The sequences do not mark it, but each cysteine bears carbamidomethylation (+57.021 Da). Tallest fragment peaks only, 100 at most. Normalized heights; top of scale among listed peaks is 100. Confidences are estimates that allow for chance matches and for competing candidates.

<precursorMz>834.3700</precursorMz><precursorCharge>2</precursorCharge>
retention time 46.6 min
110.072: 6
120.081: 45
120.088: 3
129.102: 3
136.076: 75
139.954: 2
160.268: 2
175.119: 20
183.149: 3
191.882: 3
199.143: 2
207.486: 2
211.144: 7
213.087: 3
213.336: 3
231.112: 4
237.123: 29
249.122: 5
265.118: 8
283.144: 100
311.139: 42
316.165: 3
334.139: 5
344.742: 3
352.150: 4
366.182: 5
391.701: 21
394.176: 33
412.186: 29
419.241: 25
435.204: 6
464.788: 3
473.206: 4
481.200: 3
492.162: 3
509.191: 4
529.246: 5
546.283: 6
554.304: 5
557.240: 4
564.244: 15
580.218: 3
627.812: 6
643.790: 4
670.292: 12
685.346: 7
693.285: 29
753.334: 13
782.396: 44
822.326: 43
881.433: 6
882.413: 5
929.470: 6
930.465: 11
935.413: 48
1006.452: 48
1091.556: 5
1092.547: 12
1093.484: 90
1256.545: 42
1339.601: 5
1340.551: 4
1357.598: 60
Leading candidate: YFTYSALEEEMER
Confidence: confident
Close rivals: -
Molecular formula: C74H106N16O26S; Bonds covered: 10 of 12; Protein: Heme oxygenase 2 (HMOX2, P30519); Location: 75-87; Species: Homo sapiens
Fragment matches: 175.119 is y1 | 435.204 is y3 | 564.244 is y4 | 693.285 is y5 | 822.326 is y6 | 935.413 is y7 | 1006.452 is y8 | 1093.484 is y9 | 1256.545 is y10 | 1357.598 is y11 | 311.139 is b2 | 412.186 is b3 | 670.292 is y11-H2O(2+) | 394.176 is b3-H2O | 557.240 is b4-H2O | 283.144 is a2 | 231.112 is int FT-H2O | 237.123 is int TY-CO | 249.122 is int FT | 265.118 is int TY | 334.139 is int TYS-H2O | 352.150 is int TYS | 120.081 is immonium F | 136.076 is immonium Y

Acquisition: Species of origin: Homo sapiens. The fragmentation method was HCD.